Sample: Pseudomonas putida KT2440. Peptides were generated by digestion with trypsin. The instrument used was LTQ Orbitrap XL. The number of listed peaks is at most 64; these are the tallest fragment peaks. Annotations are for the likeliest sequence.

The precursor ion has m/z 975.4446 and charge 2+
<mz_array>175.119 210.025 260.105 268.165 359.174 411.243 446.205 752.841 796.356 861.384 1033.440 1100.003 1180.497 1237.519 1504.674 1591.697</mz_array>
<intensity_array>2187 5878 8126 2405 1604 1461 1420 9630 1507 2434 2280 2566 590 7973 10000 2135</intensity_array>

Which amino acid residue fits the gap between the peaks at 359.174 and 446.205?
With a residue mass of 87.032, serine (S) matches the gap of 87.031.

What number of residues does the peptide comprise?
Residues: 18.

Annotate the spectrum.
* 175.119 = y1+
* 411.243 = y3+
* 861.384 = y7+
* 1180.497 = y10+
* 1237.519 = y11+
* 1504.674 = y14+
* 752.841 = y14++
* 1591.697 = y15+
* 796.356 = y15++
* 260.105 = b2+
* 359.174 = b3+
* 446.205 = b4+
* 268.165 = PGI internal

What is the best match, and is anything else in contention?
VC[Carbamidomethyl]VSPGIGFGDYGDDHVR
Confidence in the match: 99%

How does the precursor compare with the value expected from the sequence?
The calculated m/z is 975.4442, so the error is +0.5 ppm.

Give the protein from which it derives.
Aminotransferase (alaC, Q88PN2), residues 356 to 373.

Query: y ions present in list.
y1, y3, y7, y10, y11, y14 and y15.